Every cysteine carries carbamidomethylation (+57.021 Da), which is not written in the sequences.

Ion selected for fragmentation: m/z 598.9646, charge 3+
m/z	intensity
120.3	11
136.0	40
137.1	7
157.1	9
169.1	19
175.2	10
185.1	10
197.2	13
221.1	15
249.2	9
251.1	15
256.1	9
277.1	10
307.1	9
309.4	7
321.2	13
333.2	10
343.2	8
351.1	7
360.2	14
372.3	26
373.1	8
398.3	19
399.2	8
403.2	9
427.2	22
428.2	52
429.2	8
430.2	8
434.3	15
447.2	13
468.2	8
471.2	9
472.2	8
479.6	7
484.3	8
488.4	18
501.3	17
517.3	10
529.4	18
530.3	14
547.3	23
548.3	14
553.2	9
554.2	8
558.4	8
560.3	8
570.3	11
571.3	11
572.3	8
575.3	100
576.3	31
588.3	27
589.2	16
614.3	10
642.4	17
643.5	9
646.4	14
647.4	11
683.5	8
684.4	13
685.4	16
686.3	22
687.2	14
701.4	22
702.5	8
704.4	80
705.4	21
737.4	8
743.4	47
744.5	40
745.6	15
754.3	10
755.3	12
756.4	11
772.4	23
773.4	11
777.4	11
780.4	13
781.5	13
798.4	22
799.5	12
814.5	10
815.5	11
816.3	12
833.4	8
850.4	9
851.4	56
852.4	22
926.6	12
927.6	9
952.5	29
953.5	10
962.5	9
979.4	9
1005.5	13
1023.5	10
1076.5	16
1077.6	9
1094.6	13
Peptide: SPAFNALAATFESQNAR
Posterior probability: 0.99
Calculated monoisotopic mass: 1793.8697 Da; Bonds covered: 14 of 16; Residues whose order the peaks leave open: S1-P2, N15-A16
Interpreted peaks:
mz,ion
157.1,a2 or y1-H2O
175.2,y1
185.1,b2
256.1,b3
343.2,y3-NH3
360.2,y3
403.2,b4
488.4,y4
517.3,b5
560.3,a6
570.3,b6-H2O
575.3,y5
576.3,y5 isotope
588.3,b6
684.4,b7-NH3
686.3,y6-H2O
701.4,b7
702.5,b7 isotope
704.4,y6
705.4,y6 isotope
772.4,b8
773.4,b8 isotope
833.4,y7-H2O
851.4,y7
852.4,y7 isotope
952.5,y8
953.5,y8 isotope
1023.5,y9
1094.6,y10

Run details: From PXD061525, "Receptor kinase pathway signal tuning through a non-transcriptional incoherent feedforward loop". The sample analysed here came from Arabidopsis thaliana. The proteins underwent trypsin digestion. The instrument was Orbitrap Fusion. Fragment tolerance: 0.5 m/z.